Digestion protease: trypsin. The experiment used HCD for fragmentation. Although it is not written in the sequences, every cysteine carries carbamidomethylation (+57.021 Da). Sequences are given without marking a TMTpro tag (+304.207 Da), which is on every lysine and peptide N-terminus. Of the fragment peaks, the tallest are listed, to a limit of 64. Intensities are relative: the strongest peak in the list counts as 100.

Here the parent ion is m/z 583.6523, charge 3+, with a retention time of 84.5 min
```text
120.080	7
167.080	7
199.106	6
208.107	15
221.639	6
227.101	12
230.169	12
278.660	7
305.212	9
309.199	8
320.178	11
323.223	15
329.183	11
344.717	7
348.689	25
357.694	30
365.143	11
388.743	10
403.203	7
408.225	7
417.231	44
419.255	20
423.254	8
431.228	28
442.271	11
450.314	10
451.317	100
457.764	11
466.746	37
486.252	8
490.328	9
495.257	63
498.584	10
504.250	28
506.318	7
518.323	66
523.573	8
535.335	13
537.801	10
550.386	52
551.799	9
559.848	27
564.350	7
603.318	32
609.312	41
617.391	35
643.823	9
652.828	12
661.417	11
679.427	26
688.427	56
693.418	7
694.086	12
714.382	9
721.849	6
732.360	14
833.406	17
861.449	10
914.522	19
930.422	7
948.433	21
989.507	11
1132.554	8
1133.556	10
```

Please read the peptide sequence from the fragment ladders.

A precursor at m/z 583.6523 with charge 3+ means a neutral mass of 1747.935 Da.

y-ion series, C-terminus onward, starting at 19.018 (water plus a proton):
y 403.203: +384.185 = residues left unassigned
y 504.250: +101.047 = T
y 603.318: +99.068 = V
y 732.360: +129.042 = E
y 833.406: +101.046 = T
y 948.433: +115.027 = D
y 1132.554: +184.121 = a gap that could be A + L/I
From the last y ion up to MH+: 616.39 = residues left unassigned

b series, read from the N-terminus, beginning at a proton (1.007):
b1 419.255: +418.248 = N with the terminal +304.21
b2 518.323: +99.068 = V
b3 617.391: +99.068 = V
b4 688.427: +71.036 = A

Joining the ladders at b 688.427 and y 948.433: 113.09 = L/I

The steps fix NVVALDTEVT<gap 384.185>, where a mass stands for residues that they leave open. Read L as L or I.

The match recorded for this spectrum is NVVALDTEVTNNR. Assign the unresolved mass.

384.185: NNR, 384.187 by calculation
The whole peptide comes to 1747.939 Da, against 1747.935 measured.

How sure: very high, 99%
Fragment ions:
| m/z | ion |
|---|---|
| 403.203 | y_3+ |
| 504.250 | y_4+ |
| 603.318 | y_5+ |
| 732.360 | y_6+ |
| 833.406 | y_7+ |
| 948.433 | y_8+ |
| 1132.554 | y_10+ |
| 419.255 | b_1+ |
| 518.323 | b_2+ |
| 617.391 | b_3+ |
| 688.427 | b_4+ |
| 930.422 | y_8-H2O+ |
| 490.328 | a_2+ |
| 305.212 | whole tag |
| 1133.556 | y_10+ 13C |